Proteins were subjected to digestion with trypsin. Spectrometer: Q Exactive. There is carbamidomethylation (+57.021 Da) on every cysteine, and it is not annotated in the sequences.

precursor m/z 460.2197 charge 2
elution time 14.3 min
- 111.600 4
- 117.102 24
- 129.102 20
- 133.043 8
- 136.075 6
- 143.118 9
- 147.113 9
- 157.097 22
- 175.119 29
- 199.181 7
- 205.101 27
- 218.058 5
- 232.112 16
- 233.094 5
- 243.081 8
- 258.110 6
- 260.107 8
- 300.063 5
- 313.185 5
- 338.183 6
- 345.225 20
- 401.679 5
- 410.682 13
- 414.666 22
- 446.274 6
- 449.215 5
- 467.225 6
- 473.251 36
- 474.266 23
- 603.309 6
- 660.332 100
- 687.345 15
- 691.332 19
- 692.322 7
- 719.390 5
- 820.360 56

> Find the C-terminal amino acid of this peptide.
That is arginine (R).

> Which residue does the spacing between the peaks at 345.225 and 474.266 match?
The difference is 129.041, which corresponds to glutamate (E), residue mass 129.043.

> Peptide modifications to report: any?
No modifications to list.

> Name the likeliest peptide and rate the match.
VCGEEGIR, 99%

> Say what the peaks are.
133.043 is C(cam) immonium | 175.119 is y1 | 218.058 is internal CG | 232.112 is a2 | 260.107 is b2 | 345.225 is y3 | 401.679 is y7-H2O(2+) | 410.682 is y7(2+) | 474.266 is y4 | 603.309 is y5 | 660.332 is y6 | 820.360 is y7

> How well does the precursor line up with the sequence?
Theory gives m/z 460.2187; the error is then +2.1 ppm.

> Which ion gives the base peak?
m/z 660.332 is due to y6, that is, the last 6 residues (GEEGIR), charge 1+.

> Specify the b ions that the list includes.
b2.